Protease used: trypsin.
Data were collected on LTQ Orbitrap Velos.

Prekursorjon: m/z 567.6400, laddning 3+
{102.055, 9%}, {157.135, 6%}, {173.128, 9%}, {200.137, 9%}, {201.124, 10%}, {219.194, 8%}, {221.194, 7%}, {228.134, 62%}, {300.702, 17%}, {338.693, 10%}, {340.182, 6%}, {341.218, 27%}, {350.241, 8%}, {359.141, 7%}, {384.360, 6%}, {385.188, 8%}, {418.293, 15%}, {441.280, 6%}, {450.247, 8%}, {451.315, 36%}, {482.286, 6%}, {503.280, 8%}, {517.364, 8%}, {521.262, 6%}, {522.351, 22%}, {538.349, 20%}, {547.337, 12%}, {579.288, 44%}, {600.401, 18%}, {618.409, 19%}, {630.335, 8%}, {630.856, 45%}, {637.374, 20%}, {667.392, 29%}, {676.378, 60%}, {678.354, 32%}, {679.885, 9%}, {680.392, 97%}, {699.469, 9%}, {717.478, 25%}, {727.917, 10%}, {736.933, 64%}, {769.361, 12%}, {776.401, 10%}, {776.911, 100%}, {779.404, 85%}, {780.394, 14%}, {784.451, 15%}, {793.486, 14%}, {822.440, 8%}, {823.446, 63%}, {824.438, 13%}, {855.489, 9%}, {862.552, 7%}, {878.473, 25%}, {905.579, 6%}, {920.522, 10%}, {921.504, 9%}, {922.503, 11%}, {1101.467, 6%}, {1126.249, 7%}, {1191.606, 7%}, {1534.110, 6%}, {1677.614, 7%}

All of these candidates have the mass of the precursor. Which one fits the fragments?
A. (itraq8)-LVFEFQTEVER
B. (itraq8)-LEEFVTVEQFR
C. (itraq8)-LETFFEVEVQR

B
For the b and y ions, the match counts are 3 for A, 10 for B and 2 for C.

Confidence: 0.99
Identified fragments:
102.055 imm. E
418.293 b1
450.247 y3
547.337 b2
579.288 y4
676.378 b3
678.354 y5
779.404 y6
823.446 b4
878.473 y7
922.503 b5